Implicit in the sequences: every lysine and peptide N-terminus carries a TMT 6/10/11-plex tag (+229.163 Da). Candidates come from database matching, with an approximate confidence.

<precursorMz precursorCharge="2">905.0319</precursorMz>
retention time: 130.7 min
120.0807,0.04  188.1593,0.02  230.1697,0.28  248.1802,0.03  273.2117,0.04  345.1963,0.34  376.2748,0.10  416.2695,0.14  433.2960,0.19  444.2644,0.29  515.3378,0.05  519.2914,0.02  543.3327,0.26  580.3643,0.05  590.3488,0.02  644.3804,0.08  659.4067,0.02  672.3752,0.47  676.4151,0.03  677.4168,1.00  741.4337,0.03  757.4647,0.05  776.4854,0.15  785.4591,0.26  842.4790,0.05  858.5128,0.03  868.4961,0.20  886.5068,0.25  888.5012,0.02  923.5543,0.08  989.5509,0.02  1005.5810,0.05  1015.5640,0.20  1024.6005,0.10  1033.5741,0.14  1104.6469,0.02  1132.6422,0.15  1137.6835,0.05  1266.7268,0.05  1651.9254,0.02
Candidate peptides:
- DVVELTFVPFGK (99%)
PTMs: only the fixed ones
Theoretical neutral mass: 1808.0490 Da
Mass error: +0.2 ppm
Share of listed intensity explained: 94%
From protein: GILT-like protein 1 (GILT1, Q95RA9)
Annotated peaks:
677.4168 y4
672.3752 b4
345.1963 b1
444.2644 b2
230.1697 tag ion
785.4591 b5
543.3327 b3
886.5068 b6
868.4961 b6-H2O
1015.5640 b7-H2O
433.2960 y2
776.4854 y5
1132.6422 b8
1033.5741 b7
416.2695 a2
1024.6005 y7
376.2748 y1
923.5543 y6
644.3804 a4
1137.6835 y8
515.3378 a3
1005.5810 a7
1266.7268 y9
757.4647 a5
580.3643 y3
120.0807 imm. F
858.5128 a6
659.4067 y4-H2O
1104.6469 a8

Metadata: The sample was prepared from Drosophila melanogaster. Protease for the digest: trypsin. Instrument and fragmentation method: Orbitrap Fusion, HCD.